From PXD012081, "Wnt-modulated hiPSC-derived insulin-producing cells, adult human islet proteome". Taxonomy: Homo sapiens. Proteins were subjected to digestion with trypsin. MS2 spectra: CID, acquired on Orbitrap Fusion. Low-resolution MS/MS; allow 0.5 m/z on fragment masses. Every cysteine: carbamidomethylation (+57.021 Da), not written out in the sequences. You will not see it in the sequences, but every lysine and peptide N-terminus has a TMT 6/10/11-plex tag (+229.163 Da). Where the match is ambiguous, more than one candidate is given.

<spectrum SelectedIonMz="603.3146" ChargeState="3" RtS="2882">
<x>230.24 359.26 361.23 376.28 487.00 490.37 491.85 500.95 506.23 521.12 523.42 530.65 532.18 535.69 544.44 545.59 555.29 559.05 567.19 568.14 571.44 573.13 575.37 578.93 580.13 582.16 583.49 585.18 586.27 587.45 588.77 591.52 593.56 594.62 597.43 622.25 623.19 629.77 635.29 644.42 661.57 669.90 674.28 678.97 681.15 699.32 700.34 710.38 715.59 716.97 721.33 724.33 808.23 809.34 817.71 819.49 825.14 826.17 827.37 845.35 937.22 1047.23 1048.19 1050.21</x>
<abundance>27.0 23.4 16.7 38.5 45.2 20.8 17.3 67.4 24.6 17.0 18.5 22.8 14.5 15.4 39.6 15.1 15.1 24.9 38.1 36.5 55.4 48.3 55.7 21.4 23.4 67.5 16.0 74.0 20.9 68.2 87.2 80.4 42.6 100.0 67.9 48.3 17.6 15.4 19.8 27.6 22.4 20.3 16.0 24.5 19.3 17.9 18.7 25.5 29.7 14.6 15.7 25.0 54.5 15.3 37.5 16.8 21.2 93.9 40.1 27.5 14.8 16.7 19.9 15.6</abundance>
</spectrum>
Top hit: TRPSSLESVTCWR
Probability: 0.99
Also possible: n/a
Modifications: only the fixed ones
Formula: C74[13C]4H127N22[15N]O24S
Calculated mass: 1806.9250 Da
Mass error: -1.7 ppm
Share of listed intensity explained: 27%
Protein's organism: Homo sapiens
Observed mass: 1806.922 Da
Order not fixed by the main ion series: T1-R2, P3-S5
Identified fragments: 521.12: y3; 622.25: y4; 721.33: y5; 808.23: y6; 937.22: y7; 1050.21: y8; 661.57: y11^2+; 500.95: b7^2+; 544.44: b8^2+; 593.56: b9^2+; 644.42: b10^2+; 724.33: b11^2+; 817.71: b12^2+; 491.85: b7-18^2+; 635.29: b10-18^2+; 361.23: y2 or y5^2+; 597.43: p-18^3+; 623.19: y4 isotope; 809.34: y6 isotope